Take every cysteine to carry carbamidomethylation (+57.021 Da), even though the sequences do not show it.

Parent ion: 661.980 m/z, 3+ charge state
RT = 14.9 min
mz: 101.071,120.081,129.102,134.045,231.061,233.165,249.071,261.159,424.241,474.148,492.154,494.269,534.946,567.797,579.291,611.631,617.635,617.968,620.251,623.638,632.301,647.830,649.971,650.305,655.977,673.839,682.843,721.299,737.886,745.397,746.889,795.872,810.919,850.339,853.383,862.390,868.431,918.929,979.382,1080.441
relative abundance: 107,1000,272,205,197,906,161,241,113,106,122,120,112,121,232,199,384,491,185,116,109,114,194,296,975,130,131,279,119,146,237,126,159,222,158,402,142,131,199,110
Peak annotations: 134.045 -> y1, 249.071 -> y2, 492.154 -> y4, 620.251 -> y5, 721.299 -> y6, 850.339 -> y7, 979.382 -> y8, 862.390 -> y15(2+), 918.929 -> y16(2+), 261.159 -> b2, 424.241 -> b7(2+), 567.797 -> b10(2+), 682.843 -> b12(2+), 746.889 -> b13(2+), 810.919 -> b14(2+), 868.431 -> b15(2+), 231.061 -> y2-H2O, 474.148 -> y4-H2O, 853.383 -> y15-H2O(2+), 494.269 -> b9-H2O(2+), 673.839 -> b12-H2O(2+), 737.886 -> b13-H2O(2+), 233.165 -> a2, 655.977 -> p-H2O(3+), 101.071 -> imm(Q), 120.081 -> imm(F)
Best match: FLSRKNTGTEETKQDDD (secure)
Chemical formula: C81H130N24O34; Calculated mass: 1982.9181 Da; Explained intensity: 70%; Taxon: Homo sapiens; Precursor neutral mass: 1982.918 Da; Stretches of unproven order: S3-T7, G8-T9

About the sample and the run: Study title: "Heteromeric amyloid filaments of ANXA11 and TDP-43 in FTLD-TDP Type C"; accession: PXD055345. Sample organism: Homo sapiens. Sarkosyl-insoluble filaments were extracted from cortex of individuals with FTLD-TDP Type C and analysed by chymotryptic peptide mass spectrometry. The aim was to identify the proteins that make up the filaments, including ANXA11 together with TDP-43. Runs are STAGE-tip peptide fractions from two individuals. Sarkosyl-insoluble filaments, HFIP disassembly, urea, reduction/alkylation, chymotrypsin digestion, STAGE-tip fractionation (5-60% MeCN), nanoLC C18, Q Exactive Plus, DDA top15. Sample details: material: prefrontal cortex, sarkosyl-insoluble filament extract; clinical group: FTLD-TDP type C; extract: sarkosyl-insoluble, chymotrypsin digest; fraction: 1. The proteins were cleaved with chymotrypsin. The peptide ions were fragmented by HCD; the mass spectrometer was Q Exactive Plus.